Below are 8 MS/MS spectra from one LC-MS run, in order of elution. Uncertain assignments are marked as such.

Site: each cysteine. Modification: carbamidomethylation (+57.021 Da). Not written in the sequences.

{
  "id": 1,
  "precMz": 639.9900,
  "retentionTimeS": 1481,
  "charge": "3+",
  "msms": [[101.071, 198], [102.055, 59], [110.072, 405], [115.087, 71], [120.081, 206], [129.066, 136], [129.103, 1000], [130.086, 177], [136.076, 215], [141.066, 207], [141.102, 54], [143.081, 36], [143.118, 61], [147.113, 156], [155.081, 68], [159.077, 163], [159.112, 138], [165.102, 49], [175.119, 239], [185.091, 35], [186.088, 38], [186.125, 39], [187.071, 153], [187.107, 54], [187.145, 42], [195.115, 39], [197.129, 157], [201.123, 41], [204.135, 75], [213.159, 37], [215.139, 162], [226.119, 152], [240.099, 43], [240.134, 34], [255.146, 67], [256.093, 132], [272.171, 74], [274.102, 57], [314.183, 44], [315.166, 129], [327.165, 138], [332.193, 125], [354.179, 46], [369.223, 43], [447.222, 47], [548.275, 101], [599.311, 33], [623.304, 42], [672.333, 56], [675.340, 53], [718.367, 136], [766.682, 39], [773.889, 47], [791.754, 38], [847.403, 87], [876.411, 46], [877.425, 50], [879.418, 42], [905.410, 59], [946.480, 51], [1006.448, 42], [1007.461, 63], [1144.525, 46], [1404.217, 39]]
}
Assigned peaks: 147.113 = y1, 204.135 = y2, 332.193 = y3, 447.222 = y4, 548.275 = y5, 718.367 = y7, 847.403 = y8, 946.480 = y9, 187.071 = b2, 274.102 = b3, 129.103 = y1-18, 130.086 = y1-17, 186.125 = y2-18, 187.107 = y2-17, 314.183 = y3-18, 315.166 = y3-17, 672.333 = y13-17(2+), 256.093 = b3-18, 877.425 = b18-18(2+), 159.077 = a2, 101.071 = imm Q, 102.055 = imm E
What it could be:
  ADSVANQGTKVEGITN(deam)QGK, probability 98%
Molecular formula: C78H132N24O32

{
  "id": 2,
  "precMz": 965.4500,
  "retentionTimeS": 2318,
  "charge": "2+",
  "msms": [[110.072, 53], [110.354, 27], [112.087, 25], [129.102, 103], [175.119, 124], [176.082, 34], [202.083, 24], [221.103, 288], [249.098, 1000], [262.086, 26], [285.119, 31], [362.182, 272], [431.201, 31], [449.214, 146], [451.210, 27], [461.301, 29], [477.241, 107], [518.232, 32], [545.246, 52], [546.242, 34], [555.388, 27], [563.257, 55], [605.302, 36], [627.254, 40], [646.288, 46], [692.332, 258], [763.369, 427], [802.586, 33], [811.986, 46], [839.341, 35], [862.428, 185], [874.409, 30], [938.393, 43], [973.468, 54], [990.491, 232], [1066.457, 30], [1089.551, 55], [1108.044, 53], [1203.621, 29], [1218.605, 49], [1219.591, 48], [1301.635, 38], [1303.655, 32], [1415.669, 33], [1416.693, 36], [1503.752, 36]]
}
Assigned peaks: 175.119 = y1, 477.241 = y4, 605.302 = y5, 692.332 = y6, 763.369 = y7, 990.491 = y9, 1218.605 = y11, 973.468 = y9-17, 249.098 = b2-18, 362.182 = b3-18, 449.214 = b4-18, 563.257 = b5-18, 202.083 = internal SN, 110.072 = imm H, 112.087 = imm R-17
What it could be:
  Q(deam)HLSNMEVQVASQSSQR, probability 75%
  QHLSNMEVQVASQSSQR via the M+1 peak, probability 10%
  QHLSN(deam)MEVQVASQSSQR, probability 5%

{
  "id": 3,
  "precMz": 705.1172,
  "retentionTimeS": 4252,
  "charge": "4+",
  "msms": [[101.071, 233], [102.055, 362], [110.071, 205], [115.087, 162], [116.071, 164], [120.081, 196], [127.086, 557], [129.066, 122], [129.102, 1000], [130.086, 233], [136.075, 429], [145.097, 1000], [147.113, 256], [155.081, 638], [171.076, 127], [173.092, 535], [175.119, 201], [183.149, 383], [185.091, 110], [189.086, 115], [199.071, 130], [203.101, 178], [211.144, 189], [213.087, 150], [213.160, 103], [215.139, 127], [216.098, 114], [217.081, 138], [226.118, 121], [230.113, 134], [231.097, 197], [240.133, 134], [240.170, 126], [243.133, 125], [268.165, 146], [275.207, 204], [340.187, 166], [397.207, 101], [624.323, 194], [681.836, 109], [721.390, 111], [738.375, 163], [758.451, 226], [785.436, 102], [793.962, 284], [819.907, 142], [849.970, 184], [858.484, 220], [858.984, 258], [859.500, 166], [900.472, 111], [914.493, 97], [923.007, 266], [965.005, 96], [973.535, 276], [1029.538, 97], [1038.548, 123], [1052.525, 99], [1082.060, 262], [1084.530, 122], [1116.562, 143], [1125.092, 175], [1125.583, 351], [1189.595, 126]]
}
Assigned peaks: 147.113 = y1, 275.207 = y2, 758.451 = y12(2+), 793.962 = y13(2+), 858.484 = y14(2+), 923.007 = y15(2+), 973.535 = y16(2+), 721.390 = y18(3+), 1125.092 = y19(2+), 1189.595 = y20(2+), 173.092 = b2, 230.113 = b3, 129.102 = y1-18, 130.086 = y1-17, 849.970 = y14-17(2+), 914.493 = y15-17(2+), 965.005 = y16-17(2+), 1029.538 = y17-17(2+), 1116.562 = y19-17(2+), 155.081 = b2-18, 145.097 = a2, 226.118 = internal AGP, 268.165 = internal GPL, 340.187 = internal PLE, 397.207 = internal GPLE, 101.071 = imm Q, 102.055 = imm E, 858.984 = y14(2+) M+1
What it could be:
  TAGPLESSETEEASQLKERLEKEKK, probability 99%
Molecular formula: C118H201N33O46

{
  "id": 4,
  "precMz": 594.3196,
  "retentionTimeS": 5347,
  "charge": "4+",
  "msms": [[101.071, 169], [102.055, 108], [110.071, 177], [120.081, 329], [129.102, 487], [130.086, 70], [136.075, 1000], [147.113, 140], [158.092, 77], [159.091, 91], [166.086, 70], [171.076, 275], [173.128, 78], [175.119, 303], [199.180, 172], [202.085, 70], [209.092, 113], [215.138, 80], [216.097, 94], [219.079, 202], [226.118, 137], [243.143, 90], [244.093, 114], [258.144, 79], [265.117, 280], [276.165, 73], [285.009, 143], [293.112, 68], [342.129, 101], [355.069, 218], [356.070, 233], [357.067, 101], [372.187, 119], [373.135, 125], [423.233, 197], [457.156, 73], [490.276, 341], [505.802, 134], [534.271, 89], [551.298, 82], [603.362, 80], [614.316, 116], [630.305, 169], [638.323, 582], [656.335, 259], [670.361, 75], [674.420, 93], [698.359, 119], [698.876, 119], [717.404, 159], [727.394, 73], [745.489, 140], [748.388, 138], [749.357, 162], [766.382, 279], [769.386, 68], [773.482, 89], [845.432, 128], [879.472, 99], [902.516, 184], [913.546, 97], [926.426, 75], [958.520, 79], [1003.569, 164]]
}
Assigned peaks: 175.119 = y1, 276.165 = y2, 423.233 = y3, 551.298 = y4, 638.323 = y5, 766.382 = y6, 879.472 = y7, 243.143 = b2, 372.187 = b3, 614.316 = b5, 727.394 = b6, 656.335 = b11(2+), 748.388 = b13(2+), 158.092 = y1-17, 534.271 = y4-17, 749.357 = y6-17, 226.118 = b2-17, 101.071 = imm Q, 102.055 = imm E, 120.081 = imm F
What it could be:
  NKELEIAQDRNIAIQSQFTR, probability 98%
Molecular formula: C101H168N32O34

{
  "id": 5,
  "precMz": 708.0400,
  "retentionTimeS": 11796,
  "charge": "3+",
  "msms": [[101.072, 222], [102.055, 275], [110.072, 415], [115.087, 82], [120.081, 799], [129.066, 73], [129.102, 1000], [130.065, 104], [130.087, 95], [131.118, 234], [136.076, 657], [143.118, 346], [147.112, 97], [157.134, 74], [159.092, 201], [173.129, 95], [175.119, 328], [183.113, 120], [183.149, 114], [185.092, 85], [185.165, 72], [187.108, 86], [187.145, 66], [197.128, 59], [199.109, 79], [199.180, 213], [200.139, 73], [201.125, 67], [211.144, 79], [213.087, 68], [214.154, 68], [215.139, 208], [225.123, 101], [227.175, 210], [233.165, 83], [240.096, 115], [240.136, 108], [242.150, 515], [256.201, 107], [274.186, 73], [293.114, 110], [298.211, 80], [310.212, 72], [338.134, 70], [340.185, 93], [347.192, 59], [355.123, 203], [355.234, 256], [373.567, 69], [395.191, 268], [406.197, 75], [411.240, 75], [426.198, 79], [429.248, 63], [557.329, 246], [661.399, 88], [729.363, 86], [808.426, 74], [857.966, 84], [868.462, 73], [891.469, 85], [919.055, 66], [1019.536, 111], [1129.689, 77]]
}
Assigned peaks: 175.119 = y1, 274.186 = y2, 411.240 = y3, 661.399 = y5, 891.469 = y7, 1019.536 = y8, 240.096 = b2-17, 355.123 = b3-17, 729.363 = b6-18, 101.072 = a1, 355.234 = internal LIQ, 406.197 = internal IYE, 102.055 = imm E, 110.072 = imm H, 136.076 = imm Y
What it could be:
  QQDVIYELIQTELHHVR via the M+1 peak, probability 85%
Molecular formula: C94H149N27O29

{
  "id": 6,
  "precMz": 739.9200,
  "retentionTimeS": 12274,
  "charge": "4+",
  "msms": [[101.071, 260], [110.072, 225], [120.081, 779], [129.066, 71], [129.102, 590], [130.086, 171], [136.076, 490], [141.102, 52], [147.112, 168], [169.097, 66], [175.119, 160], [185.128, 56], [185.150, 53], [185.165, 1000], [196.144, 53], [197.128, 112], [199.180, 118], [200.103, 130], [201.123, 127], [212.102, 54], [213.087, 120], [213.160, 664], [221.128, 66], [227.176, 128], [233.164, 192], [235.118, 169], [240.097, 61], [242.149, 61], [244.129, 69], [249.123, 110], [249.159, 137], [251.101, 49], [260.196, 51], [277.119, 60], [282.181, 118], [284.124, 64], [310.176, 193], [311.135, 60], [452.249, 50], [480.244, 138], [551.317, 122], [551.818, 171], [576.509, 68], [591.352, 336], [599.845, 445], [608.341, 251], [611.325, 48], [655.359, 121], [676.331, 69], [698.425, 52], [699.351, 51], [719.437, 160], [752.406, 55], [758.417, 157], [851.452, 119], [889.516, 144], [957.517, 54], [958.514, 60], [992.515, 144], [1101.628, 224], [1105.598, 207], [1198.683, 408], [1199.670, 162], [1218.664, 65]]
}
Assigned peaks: 147.112 = y1, 310.176 = y2, 591.352 = y5, 719.437 = y6, 1101.628 = y10, 551.317 = y10(2+), 1198.683 = y11, 599.845 = y11(2+), 213.160 = b2, 129.102 = y1-18, 130.086 = y1-17, 655.359 = y12-17(2+), 185.165 = a2, 141.102 = internal PA-28, 169.097 = internal PA, 185.128 = internal AL, 199.180 = internal LL-28, 201.123 = internal SL, 213.087 = internal PD, 227.176 = internal LL, 235.118 = internal PH, 282.181 = internal PAI, 284.124 = internal PDA, 480.244 = internal PPDAV, 608.341 = internal PPDAVK, 101.071 = imm Q, 110.072 = imm H, 120.081 = imm F, 136.076 = imm Y
What it could be:
  VLLFSLPHPEALLAQ(deam)QPPDAVKPAIYK, probability 40%
  VLLFSLPHPEALLAQQ(deam)PPDAVKPAIYK, probability 35%
  VLLFSLPHPEALLAQQPPDAVKPAIYK via the M+1 peak, probability 10%

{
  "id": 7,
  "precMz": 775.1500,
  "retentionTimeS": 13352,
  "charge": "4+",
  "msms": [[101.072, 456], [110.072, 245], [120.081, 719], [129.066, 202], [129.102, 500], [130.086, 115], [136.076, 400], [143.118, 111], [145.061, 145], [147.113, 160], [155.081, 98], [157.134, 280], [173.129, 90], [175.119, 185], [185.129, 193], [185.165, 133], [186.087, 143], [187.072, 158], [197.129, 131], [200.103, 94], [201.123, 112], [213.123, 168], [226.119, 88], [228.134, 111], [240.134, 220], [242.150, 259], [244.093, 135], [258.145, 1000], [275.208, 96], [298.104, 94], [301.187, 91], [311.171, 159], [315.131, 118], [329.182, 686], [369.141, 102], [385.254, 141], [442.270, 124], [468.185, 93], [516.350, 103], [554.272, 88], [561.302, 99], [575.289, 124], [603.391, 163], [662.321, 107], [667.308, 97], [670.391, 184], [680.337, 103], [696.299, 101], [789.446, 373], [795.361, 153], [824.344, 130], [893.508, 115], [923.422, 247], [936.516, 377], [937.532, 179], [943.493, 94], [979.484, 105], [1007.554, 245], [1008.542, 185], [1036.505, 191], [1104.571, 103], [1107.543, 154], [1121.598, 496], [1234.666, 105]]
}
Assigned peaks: 147.113 = y1, 275.208 = y2, 516.350 = y4, 789.446 = y7, 936.516 = y8, 1007.554 = y9, 145.061 = b2, 258.145 = b3, 329.182 = b4, 442.270 = b5, 1121.598 = b11, 561.302 = b11(2+), 129.102 = y1-18, 130.086 = y1-17, 385.254 = y3-18, 240.134 = b3-18, 311.171 = b4-18, 1104.571 = b11-17, 301.187 = a4, 157.134 = internal LA-28, 173.129 = internal SL-28, 185.129 = internal LA, 186.087 = internal NA, 187.072 = internal AD, 201.123 = internal SL, 228.134 = internal IN, 242.150 = internal QL, 244.093 = internal DQ, 468.185 = internal SQHD, 101.072 = imm Q, 110.072 = imm H, 120.081 = imm F
What it could be:
  SGLAIVSQHDLDQLQ(deam)ADAINAFGESLQKK, probability 35%
  SGLAIVSQHDLDQ(deam)LQADAINAFGESLQKK, probability 35%
  SGLAIVSQ(deam)HDLDQLQADAINAFGESLQKK, probability 10%
  SGLAIVSQHDLDQLQADAINAFGESLQKK via the M+1 peak, probability 5%

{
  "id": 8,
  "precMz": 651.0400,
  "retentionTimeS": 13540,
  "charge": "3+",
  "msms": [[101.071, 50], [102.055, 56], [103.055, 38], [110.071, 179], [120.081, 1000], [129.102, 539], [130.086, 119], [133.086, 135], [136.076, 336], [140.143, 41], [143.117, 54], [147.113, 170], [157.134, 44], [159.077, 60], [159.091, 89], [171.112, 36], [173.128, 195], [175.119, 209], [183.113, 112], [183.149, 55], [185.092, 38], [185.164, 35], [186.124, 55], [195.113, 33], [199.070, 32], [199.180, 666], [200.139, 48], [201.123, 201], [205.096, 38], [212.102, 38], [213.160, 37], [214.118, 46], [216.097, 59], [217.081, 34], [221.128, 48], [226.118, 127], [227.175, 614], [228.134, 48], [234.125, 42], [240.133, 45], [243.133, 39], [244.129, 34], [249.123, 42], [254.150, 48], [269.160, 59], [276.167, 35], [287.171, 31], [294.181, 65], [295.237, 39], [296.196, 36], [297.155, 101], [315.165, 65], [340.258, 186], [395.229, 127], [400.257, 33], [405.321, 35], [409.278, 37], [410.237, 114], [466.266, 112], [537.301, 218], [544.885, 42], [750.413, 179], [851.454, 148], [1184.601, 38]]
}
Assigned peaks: 147.113 = y1, 294.181 = y2, 395.229 = y3, 466.266 = y4, 537.301 = y5, 750.413 = y7, 851.454 = y8, 227.175 = b2, 340.258 = b3, 129.102 = y1-18, 130.086 = y1-17, 199.180 = a2, 143.117 = internal IG-28, 171.112 = internal IG, 173.128 = internal SI-28, 183.113 = internal SI-18, 186.124 = internal NV-28, 201.123 = internal SI, 214.118 = internal NV, 216.097 = internal TN, 221.128 = internal FT-28, 226.118 = internal AAT-18, 228.134 = internal IGG, 244.129 = internal AAT, 249.123 = internal FT, 297.155 = internal TNV-18, 315.165 = internal TNV, 120.081 = imm F
What it could be:
  ILIIGGSIANFTNVAATFK via the M+1 peak, probability 75%
  ILIIGGSIAN(deam)FTNVAATFK, probability 10%
The extra dalton could be deamidation or an isotope peak.

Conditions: Source species: Homo sapiens. Digestion: trypsin. Note that fragmentation was by HCD.